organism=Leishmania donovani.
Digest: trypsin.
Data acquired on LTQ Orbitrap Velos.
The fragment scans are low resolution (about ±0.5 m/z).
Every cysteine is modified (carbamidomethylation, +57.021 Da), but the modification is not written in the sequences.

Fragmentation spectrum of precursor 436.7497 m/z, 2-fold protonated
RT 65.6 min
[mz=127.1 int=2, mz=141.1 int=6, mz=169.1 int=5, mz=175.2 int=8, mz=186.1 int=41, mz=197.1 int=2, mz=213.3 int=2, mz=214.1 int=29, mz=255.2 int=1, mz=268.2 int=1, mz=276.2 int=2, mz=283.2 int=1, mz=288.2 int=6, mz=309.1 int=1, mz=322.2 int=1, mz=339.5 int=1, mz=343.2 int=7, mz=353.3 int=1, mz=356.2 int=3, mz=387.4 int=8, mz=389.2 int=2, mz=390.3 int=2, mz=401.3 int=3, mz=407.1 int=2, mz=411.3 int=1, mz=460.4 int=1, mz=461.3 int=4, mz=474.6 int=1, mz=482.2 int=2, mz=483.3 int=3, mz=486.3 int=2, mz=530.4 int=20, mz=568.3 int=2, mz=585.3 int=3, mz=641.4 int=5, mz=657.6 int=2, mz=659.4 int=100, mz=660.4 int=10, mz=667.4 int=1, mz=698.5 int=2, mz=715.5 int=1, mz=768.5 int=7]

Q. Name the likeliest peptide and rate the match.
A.
1. NVEE(+14.02)VLR (0.90)

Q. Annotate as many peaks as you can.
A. 175.2 -> y1; 288.2 -> y2; 387.4 -> y3; 530.4 -> y4; 659.4 -> y5; 214.1 -> b2; 343.2 -> b3; 585.3 -> b5; 698.5 -> b6; 641.4 -> y5-H2O; 197.1 -> b2-NH3; 186.1 -> a2; 660.4 -> y5 13C

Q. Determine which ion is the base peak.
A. Peak m/z 659.4 -> y5: the last 5 residues (EEVLR), charge 1+.

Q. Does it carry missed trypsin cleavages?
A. None.

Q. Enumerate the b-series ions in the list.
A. b2, b3, b5 and b6.

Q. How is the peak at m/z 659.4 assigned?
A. m/z 659.4 represents y5, namely the last 5 residues (EEVLR), charge 1+.